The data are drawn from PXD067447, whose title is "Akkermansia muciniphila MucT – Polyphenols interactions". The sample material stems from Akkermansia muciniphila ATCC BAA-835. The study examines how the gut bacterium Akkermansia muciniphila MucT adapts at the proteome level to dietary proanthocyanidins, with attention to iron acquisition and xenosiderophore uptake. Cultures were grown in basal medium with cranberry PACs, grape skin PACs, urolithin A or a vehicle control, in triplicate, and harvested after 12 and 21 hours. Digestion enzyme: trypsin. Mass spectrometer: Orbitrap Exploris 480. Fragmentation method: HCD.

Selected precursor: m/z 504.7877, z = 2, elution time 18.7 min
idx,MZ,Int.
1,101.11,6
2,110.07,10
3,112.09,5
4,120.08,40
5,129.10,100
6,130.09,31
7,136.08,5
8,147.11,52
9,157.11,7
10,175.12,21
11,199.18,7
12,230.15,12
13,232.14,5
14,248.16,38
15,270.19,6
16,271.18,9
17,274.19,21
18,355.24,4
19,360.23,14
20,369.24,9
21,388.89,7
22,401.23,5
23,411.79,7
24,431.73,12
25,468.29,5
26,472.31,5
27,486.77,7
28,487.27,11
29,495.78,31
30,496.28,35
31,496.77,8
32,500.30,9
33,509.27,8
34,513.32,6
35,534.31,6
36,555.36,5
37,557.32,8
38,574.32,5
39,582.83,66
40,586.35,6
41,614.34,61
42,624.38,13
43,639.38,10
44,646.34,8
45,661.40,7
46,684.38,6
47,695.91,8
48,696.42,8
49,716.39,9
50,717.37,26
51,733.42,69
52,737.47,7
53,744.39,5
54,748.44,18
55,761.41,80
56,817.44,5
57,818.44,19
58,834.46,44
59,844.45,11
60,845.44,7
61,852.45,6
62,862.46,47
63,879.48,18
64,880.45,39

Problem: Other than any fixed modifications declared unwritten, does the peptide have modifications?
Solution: None to report.

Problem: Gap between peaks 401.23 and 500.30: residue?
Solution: It works out to 99.07, which fits valine (V) (residue mass 99.07).

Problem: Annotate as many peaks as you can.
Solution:
147.11 → y1 +K
248.16 → y2 +T
509.27 → y5 +GGF
270.19 → b2 +RL
401.23 → b3 +M
500.30 → b4 +V
557.32 → b5 +G
614.34 → b6 +G
761.41 → b7 +F
862.46 → b8 +T
431.73 → b8(2+)
129.10 → y1-18
130.09 → y1-17
230.15 → y2-18
844.45 → b8-18
845.44 → b8-17
472.31 → a4
586.35 → a6
733.42 → a7
834.46 → a8
495.78 → precursor-18(2+)
496.28 → precursor-17(2+)
101.11 → Imm-K
112.09 → Imm-R-17
120.08 → Imm-F

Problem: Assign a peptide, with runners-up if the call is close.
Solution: RLMVGGFTK 99%